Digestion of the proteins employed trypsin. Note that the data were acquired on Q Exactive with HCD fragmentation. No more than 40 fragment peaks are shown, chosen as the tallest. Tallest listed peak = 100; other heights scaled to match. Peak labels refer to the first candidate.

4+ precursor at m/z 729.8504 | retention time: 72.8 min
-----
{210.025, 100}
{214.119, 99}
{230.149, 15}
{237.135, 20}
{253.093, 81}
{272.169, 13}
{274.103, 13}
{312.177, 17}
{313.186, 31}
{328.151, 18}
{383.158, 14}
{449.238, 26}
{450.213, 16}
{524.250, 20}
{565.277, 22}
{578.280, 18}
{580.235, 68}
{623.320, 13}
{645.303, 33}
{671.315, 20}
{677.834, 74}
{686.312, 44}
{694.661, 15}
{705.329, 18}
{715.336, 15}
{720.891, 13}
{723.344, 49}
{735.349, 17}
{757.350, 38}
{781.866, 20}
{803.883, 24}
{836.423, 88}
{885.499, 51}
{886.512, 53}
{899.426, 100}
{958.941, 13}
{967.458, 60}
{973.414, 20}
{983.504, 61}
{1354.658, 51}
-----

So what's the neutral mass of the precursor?
By the relation M = (m/z − 1.00728) × 4, M is 2915.372 Da.

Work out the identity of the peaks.
312.177 y2 | 449.238 y3 | 578.280 y4 | 715.336 y5 | 899.426 y7 | 450.213 y7²⁺ | 1354.658 y11 | 677.834 y11²⁺ | 735.349 y12²⁺ | 803.883 y13²⁺ | 967.458 y16²⁺ | 645.303 y16³⁺ | 214.119 b2 | 313.186 b3 | 565.277 b5 | 723.344 b7 | 836.423 b8 | 983.504 b9 | 781.866 b14²⁺ | 958.941 y16-NH3²⁺ | 705.329 b7-H2O | 230.149 int TK | 237.135 int VH | 253.093 int HD | 274.103 int DSA | 328.151 int PTE | 580.235 int PTEHD

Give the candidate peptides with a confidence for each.
NVVHDSALFPTEHDPETKPSHEHHR [99%]

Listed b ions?
b2, b3, b5, b7, b8, b9 and b14.

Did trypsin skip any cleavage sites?
No, none.